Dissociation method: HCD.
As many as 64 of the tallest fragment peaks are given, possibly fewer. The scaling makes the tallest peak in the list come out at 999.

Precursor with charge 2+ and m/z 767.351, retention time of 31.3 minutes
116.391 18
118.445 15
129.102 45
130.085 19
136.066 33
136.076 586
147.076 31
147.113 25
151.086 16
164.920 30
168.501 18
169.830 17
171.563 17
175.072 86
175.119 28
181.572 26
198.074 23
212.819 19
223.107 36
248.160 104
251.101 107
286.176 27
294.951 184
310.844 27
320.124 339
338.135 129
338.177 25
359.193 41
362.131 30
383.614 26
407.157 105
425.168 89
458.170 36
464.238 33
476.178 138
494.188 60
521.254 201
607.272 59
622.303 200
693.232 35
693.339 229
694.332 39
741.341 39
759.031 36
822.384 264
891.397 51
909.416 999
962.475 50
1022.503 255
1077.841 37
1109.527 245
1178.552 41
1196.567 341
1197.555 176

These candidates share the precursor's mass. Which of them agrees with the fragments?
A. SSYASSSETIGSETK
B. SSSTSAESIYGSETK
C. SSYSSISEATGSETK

SSYSSISEATGSETK (C). b and y ions matched: 7 for A, 5 for B and 14 for C.

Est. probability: 99%
Annotation:
ion	m/z
y1-H2O	129.102
y1-NH3	130.085
immonium Y	136.076
a2	147.076
y1	147.113
b2	175.072
int SY-CO	223.107
y2	248.160
int SY	251.101
b3-H2O	320.124
b3	338.135
y3-H2O	359.193
b4-H2O	407.157
b4	425.168
y4	464.238
b5-H2O	494.188
y5	521.254
b6-H2O	607.272
y6	622.303
y7	693.339
y8	822.384
y9-H2O	891.397
y9	909.416
y10	1022.503
y11	1109.527
y12-H2O	1178.552
y12	1196.567